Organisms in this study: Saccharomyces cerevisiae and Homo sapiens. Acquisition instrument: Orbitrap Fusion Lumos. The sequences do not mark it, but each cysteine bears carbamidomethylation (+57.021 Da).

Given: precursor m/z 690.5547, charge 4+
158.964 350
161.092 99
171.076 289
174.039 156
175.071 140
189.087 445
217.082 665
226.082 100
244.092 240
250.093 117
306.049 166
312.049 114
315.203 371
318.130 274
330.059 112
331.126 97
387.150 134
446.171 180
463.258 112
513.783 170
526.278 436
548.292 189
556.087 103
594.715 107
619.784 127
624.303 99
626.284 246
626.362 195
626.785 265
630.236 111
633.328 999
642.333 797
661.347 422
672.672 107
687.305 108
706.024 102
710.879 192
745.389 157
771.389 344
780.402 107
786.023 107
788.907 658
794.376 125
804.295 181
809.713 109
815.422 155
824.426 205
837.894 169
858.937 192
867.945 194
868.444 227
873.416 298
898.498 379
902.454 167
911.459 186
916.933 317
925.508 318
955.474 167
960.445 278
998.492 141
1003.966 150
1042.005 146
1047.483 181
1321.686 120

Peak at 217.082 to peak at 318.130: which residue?
The spacing comes out at 101.048. That corresponds to threonine (T), residue mass 101.048.

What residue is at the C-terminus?
Lysine (K)

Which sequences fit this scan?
{"TDTSSSSSSSSASS[Phospho]VSAHQPTQEKPAK": "very likely, 95%"}

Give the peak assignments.
internal SS	175.07
a2	189.09
b2	217.08
y3	315.20
b3	318.13
b4-H2O	387.15
y9^2+	513.78
y12^2+	661.35
y13^2+	710.88
y14-H3PO4^2+	745.39
y15-H3PO4^2+	788.91
y14^2+	794.38
y16-H3PO4^2+	824.43
y15^2+	837.89
y17-H3PO4^2+	867.95
y17-H3PO4^2+ isotope	868.44
y16^2+	873.42
y8	898.50
y18-H3PO4^2+	911.46
y17^2+	916.93
y18^2+	960.45
y20-H3PO4^2+	998.49
y19^2+	1003.97
y21-H3PO4^2+	1042.01
y20^2+	1047.48
y12	1321.69

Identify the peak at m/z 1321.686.
The peak at m/z 1321.686 is y12: the last 12 residues (SAHQPTQEKPAK), charge 1+.

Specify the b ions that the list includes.
b2 and b3.

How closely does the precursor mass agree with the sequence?
The theoretical value, m/z 690.5555, yields a relative error of -1.2 ppm.

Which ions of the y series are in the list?
y3, y8, y9, y12, y13, y14, y15, y16, y17, y18, y19 and y20.